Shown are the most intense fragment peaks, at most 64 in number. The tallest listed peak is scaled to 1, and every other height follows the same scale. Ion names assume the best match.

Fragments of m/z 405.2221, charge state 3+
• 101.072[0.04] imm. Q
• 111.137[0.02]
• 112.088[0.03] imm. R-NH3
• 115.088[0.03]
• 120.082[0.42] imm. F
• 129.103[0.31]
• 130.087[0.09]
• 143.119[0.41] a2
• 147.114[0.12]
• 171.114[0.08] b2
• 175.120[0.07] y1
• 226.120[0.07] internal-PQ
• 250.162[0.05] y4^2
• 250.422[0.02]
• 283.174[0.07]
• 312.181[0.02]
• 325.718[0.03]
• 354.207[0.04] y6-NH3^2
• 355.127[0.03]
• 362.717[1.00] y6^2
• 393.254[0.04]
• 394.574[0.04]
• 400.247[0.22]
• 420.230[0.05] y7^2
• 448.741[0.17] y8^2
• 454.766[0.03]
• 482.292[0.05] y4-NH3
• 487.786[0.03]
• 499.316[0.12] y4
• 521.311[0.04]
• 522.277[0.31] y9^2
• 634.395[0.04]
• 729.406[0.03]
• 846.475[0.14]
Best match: GLFGDPQPARR (0.99)
Calculated mass: 1212.6364 Da; Share of listed intensity explained: 68%; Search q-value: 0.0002; Observed mass: 1212.644 Da; Stretches of unproven order: G1-L2, P6-Q7, P8-R10

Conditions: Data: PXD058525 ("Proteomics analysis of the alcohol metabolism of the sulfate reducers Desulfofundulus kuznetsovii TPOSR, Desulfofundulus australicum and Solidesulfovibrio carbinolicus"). Sample conditions: material: cells; genotype: wild type; treatment: electron donor: ethanol; dose: 20 mM; medium: sulfate basal medium with cobalt and vitamin B12; time: mid-exponential phase. Proteins were subjected to digestion with trypsin. Instrument: Orbitrap Exploris 480 (fragmentation by HCD).